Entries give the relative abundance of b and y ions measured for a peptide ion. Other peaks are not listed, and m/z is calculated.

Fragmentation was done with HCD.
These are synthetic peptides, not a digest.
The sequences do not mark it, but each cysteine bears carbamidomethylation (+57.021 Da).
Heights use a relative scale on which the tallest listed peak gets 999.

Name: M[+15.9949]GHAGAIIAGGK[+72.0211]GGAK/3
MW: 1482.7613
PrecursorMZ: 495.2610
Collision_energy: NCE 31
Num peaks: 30
138.089 7 y3^2
147.113 146 y1
207.084 1 b4^2
218.150 82 y2
266.658 13 y5^2
271.113 29 b6^2
275.171 77 y3
295.169 59 y6^2
323.680 101 y7^2
327.655 55 b7^2
332.193 237 y4
342.123 99 b3
359.198 144 y8^2
384.197 30 b8^2
413.160 55 b4
415.740 7 y9^2
419.716 3 b9^2
470.182 39 b5
476.737 9 b11^2
532.309 43 y5
541.219 321 b6
589.330 253 y6
605.306 3 b13^2
640.359 4 y14^2
646.352 999 y7
654.303 985 b7
717.389 762 y8
767.387 326 b8
830.473 102 y9
838.424 23 b9

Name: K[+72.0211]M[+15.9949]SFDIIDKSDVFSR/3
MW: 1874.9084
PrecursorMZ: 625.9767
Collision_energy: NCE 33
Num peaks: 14
175.119 474 y1
409.219 47 y3
508.288 195 y4
519.744 312 b8^2
583.792 126 b9^2
590.322 61 y10^2
684.821 376 b11^2
710.347 225 y6
734.355 49 b12^2
838.403 280 y14^2
1038.481 999 b8
1166.576 84 b9
1253.608 52 b10
1368.635 178 b11

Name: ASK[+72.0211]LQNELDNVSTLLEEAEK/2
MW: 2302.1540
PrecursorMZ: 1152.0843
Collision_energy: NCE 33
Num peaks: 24
147.113 166 y1
276.155 160 y2
347.193 465 y3
359.193 954 b3
472.277 275 b4
476.235 503 y4
600.335 101 b5
605.278 651 y5
714.378 86 b6
718.362 694 y6
831.446 342 y7
843.421 172 b7
932.494 263 y8
956.505 39 b8
1019.526 999 y9
1118.594 258 y10
1185.575 50 b10
1232.637 391 y11
1284.643 92 b11
1347.664 537 y12
1460.748 496 y13
1589.791 199 y14
1703.833 281 y15
1831.892 102 y16

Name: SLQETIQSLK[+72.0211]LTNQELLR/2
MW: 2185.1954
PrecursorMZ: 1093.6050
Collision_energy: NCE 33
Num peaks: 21
175.119 470 y1
201.123 169 b2
288.203 155 y2
329.182 275 b3
401.287 171 y3
458.225 138 b4
530.330 112 y4
559.272 162 b5
658.388 110 y5
672.356 94 b6
772.431 290 y6
800.415 29 b7
873.479 716 y7
986.563 836 y8
1186.679 965 y9
1299.763 434 y10
1386.795 884 y11
1514.854 999 y12
1627.938 274 y13
1728.985 185 y14
1858.028 65 y15

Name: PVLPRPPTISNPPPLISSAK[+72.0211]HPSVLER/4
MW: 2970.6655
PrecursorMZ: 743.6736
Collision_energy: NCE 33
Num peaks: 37
175.119 278 y1
197.128 886 b2
304.162 54 y2
310.213 404 b3
350.703 118 y6^2
379.240 69 b7^2
417.246 59 y3
419.233 117 y7^2
429.763 54 b8^2
516.314 57 y4
529.821 109 b10^2
568.321 240 y15^3
586.843 161 b11^2
598.325 113 y10^2
600.672 298 y16^3
641.841 267 y11^2
698.383 155 y12^2
700.399 859 y6
754.925 76 y13^2
803.452 567 y14^2
819.460 282 b23^3
837.458 337 y7
851.978 999 y15^2
852.483 910 b24^3
858.520 93 b8
888.161 162 y24^3
900.504 711 y16^2
925.855 96 y25^3
971.604 96 b9
1037.574 141 y8
1058.636 162 b10
1172.679 680 b11
1195.643 152 y10
1282.675 318 y11
1395.759 79 y12
1605.896 115 y14
1702.949 106 y15

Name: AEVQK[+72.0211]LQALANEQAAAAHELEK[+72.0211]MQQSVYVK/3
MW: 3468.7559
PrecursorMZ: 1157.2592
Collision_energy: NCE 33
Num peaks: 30
147.113 302 y1
201.087 999 b2
246.181 254 y2
300.155 532 b3
409.245 730 y3
428.214 843 b4
508.313 194 y4
595.345 322 y5
628.330 644 b5
723.404 268 y6
741.414 273 b6
845.927 97 y13^2
851.462 152 y7
940.510 220 b8
952.483 196 y16^2
982.503 300 y8
1116.552 143 y19^2
1173.573 284 y20^2
1182.619 179 y9
1209.092 582 y21^2
1265.634 430 y22^2
1301.152 538 y23^2
1311.661 232 y10
1365.182 222 y24^2
1421.724 337 y25^2
1424.745 235 y11
1521.782 208 y26^2
1553.788 236 y12
1690.847 495 y13
1761.884 188 y14

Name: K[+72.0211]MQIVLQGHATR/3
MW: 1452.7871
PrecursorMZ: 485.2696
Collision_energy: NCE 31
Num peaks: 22
242.635 76 y4^2
276.167 18 y2
332.164 312 b2
335.175 135 y6^2
347.204 167 y3
391.717 226 y7^2
457.262 121 b7^2
460.222 101 b3
484.263 223 y4
485.773 999 b8^2
497.793 201 y9^2
541.284 592 y5
554.303 156 b9^2
561.823 90 y10^2
573.307 167 b4
669.343 461 y6
672.375 45 b5
782.427 152 y7
881.495 183 y8
913.518 64 b7
994.579 82 y9
1122.638 24 y10

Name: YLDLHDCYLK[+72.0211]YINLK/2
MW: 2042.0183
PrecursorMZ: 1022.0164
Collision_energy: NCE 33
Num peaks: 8
147.113 999 y1
260.197 396 y2
277.155 583 b2
374.240 877 y3
392.182 763 b3
487.324 232 y4
650.387 233 y5
757.352 222 b6

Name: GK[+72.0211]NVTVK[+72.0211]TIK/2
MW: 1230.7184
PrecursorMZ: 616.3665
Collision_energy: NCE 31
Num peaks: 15
147.113 320 y1
258.145 999 b2
260.197 211 y2
361.245 199 y3
372.188 407 b3
430.776 6 y7^2
471.256 139 b4
561.361 245 y4
587.856 12 y9^2
660.429 209 y5
761.477 656 y6
860.545 341 y7
871.488 11 b7
972.536 7 b8
974.588 786 y8

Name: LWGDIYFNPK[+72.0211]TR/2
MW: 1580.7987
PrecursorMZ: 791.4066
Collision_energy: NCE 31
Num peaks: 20
175.119 444 y1
276.167 173 y2
300.171 634 b2
357.192 108 b3
472.219 291 b4
476.283 70 y3
499.259 192 y7^2
573.336 459 y4
585.303 104 b5
641.825 5 y10^2
687.378 302 y5
704.351 18 b11^2
748.366 12 b6
834.447 567 y6
895.435 11 b7
997.510 999 y7
1110.594 165 y8
1225.621 103 y9
1282.643 927 y10
1468.722 12 y11

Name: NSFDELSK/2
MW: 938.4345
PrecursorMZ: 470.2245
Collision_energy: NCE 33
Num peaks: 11
147.113 434 y1
202.082 201 b2
234.145 661 y2
347.229 366 y3
349.151 22 b3
369.687 73 y6^2
413.203 22 y7^2
476.271 336 y4
591.298 999 y5
738.367 537 y6
825.399 275 y7